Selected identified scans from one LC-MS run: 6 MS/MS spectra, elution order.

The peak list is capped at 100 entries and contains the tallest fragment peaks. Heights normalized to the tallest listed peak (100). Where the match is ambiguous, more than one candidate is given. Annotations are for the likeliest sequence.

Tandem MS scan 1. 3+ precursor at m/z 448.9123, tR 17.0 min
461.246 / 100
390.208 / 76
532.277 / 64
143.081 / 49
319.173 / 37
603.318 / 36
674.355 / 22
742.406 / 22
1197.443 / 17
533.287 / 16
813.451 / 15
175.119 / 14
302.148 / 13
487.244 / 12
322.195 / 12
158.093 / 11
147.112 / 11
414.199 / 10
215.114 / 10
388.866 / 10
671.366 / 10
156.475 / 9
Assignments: 175.119 [y1 +R]; 319.173 [y3 +SG]; 390.208 [y4 +A]; 461.246 [y5 +A]; 532.277 [y6 +A]; 603.318 [y7 +A]; 674.355 [y8 +A]; 487.244 [b4]; 671.366 [b6 +IA]; 742.406 [b7 +A]; 813.451 [b8 +A]; 158.093 [y1-NH3]; 215.114 [y2-NH3]; 302.148 [y3-NH3]; 143.081 [internal AA]
Proposed peptides:
1. TKEQIAAAAAASGR (0.99)
Modifications: none; Chemical formula: C55H97N19O20; Backbone bonds with an ion: 8 of 13; Order not fixed by the main ion series: T1-Q4, I5-A6, S12-G13

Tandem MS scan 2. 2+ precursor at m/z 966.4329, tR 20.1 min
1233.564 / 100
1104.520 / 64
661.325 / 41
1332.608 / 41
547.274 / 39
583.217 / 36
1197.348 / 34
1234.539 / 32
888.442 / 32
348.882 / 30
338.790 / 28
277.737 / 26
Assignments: 547.274 [y5]; 661.325 [y6 +N]; 888.442 [y8 +NL]; 1104.520 [y10 +TD]; 1233.564 [y11 +E]; 583.217 [b5-NH3]
Proposed peptides:
1. ENNNQVETDNLNGDVEK (0.90)
Modifications: none; Chemical formula: C76H122N24O35; Backbone bonds with an ion: 5 of 16; Order not fixed by the main ion series: E1-V6, T8-D9, N10-L11, G13-K17

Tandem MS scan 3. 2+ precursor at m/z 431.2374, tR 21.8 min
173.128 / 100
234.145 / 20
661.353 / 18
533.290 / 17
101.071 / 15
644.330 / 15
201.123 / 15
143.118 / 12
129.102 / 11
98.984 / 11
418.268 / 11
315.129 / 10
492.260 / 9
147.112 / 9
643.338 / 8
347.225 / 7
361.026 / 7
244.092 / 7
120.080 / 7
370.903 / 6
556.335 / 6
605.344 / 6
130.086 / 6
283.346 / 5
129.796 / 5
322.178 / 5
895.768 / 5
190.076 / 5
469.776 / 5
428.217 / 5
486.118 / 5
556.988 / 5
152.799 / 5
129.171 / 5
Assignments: 147.112 [y1 +K]; 234.145 [y2 +S]; 347.225 [y3 +L]; 418.268 [y4 +A]; 533.290 [y5 +D]; 661.353 [y6 +Q]; 201.123 [b2 +SL]; 129.102 [y1-H2O]; 130.086 [y1-NH3]; 643.338 [y6-H2O]; 644.330 [y6-NH3]; 322.178 [y6-H2O^2+]; 173.128 [a2]; 244.092 [internal QD]; 315.129 [internal QDA]; 428.217 [internal LQDA]; 101.071 [immonium Q]
Proposed peptides:
1. SLQDALSK (0.99)
Modifications: none; Chemical formula: C36H64N10O14; Backbone bonds with an ion: 6 of 7; Order not fixed by the main ion series: S1-L2

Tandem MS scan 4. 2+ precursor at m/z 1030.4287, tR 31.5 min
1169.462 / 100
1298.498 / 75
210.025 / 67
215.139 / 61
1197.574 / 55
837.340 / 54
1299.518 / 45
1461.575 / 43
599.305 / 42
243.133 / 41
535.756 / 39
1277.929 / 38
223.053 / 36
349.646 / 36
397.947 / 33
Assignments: 837.340 [y7]; 1169.462 [y10 +SNM]; 1298.498 [y11 +E]; 1461.575 [y12 +Y]; 243.133 [b2 +EI]; 599.305 [b5 +LNE]; 215.139 [a2]
Proposed peptides:
1. EILNEYESNMGNMDNMR (0.90)
Modifications: none; Chemical formula: C82H130N24O32S3; Backbone bonds with an ion: 5 of 16; Order not fixed by the main ion series: E1-I2, L3-E5, S8-M10, G11-R17

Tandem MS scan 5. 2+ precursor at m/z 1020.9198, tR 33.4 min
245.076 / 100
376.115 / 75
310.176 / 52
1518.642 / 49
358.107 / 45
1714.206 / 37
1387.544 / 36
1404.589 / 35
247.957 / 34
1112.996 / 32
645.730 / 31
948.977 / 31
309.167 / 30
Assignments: 310.176 [y2 +YK]; 1404.589 [y11]; 1518.642 [y12 +N]; 245.076 [b2 +ED]; 376.115 [b3 +M]; 358.107 [b3-H2O]
Proposed peptides:
1. EDMFNDTLNNNMYEYK (0.90)
Modifications: none; Chemical formula: C87H125N21O32S2; Backbone bonds with an ion: 5 of 15; Order not fixed by the main ion series: E1-D2, D6-E14, Y15-K16

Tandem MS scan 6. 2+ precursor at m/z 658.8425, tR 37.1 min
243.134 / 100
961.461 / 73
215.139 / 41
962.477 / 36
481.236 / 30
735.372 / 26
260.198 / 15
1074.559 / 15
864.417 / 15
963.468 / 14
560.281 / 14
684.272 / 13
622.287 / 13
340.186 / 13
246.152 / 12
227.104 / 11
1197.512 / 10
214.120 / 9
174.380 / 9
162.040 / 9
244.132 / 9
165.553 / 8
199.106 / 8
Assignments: 260.198 [y2 +LK]; 622.287 [y5 +C[Carbamidomethyl]SD]; 735.372 [y6 +L]; 864.417 [y7 +E]; 961.461 [y8 +P]; 481.236 [y8^2+]; 1074.559 [y9 +L]; 243.134 [b2 +LE]; 215.139 [a2]; 199.106 [internal PE-CO]; 227.104 [internal PE]; 340.186 [internal ELP]
Proposed peptides:
1. LELPELC[Carbamidomethyl]SDLK (0.99)
Modifications: carbamidomethylation on C7; Chemical formula: C57H97N13O20S; Backbone bonds with an ion: 6 of 10; Order not fixed by the main ion series: L1-E2, C7-D9, L10-K11

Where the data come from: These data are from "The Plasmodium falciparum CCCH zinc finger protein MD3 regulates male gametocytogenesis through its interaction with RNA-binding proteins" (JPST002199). Recorded for this sample: organism: Plasmodium falciparum. Enzymatic digestion was performed using trypsin. Acquired with HCD fragmentation.